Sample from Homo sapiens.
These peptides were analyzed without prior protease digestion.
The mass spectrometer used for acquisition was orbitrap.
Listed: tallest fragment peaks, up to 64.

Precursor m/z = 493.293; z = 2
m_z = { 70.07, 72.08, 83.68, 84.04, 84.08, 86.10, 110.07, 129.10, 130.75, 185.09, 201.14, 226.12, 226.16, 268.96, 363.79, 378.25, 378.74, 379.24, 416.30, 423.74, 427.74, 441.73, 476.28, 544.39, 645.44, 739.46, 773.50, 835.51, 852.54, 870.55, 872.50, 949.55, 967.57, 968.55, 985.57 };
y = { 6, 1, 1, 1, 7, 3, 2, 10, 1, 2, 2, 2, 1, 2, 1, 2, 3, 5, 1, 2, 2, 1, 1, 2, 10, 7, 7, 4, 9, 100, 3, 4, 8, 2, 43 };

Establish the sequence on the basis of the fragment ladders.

The precursor ion (m/z 493.293, charge 2+) has a neutral mass of 984.571 Da.

Beginning at water plus a proton (19.018), read the y ions from the C-terminus:
y? 416.30: +397.28 = an open gap
y? 544.39: +128.09 = K
y? 645.44: +101.05 = T
y? 773.50: +128.06 = Q
y? 870.55: +97.05 = P
Last y ion to MH+: 115.03 = D

Putting the steps together: DPQTK<397.28>. This is not a full sequence.

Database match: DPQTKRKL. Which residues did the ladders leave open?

397.28: RKL, 397.280 by calculation
The whole peptide comes to 984.572 Da, against 984.571 measured.

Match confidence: 99%
Peak labels:
ion	m/z
y_3+	416.30
y_4+	544.39
y_5+	645.44
y_6+	773.50
y_7+	870.55
b_7++	427.74
y_6-H2O++	378.25
y_6-NH3++	378.74
y_7-H2O+	852.54
a_2+	185.09
p+	985.57
int. PQ	226.12
int. PQTKRK	739.46
Imm-P	70.07
Imm-Q-NH3	84.04
Imm-K-NH3	84.08
Imm-L/I	86.10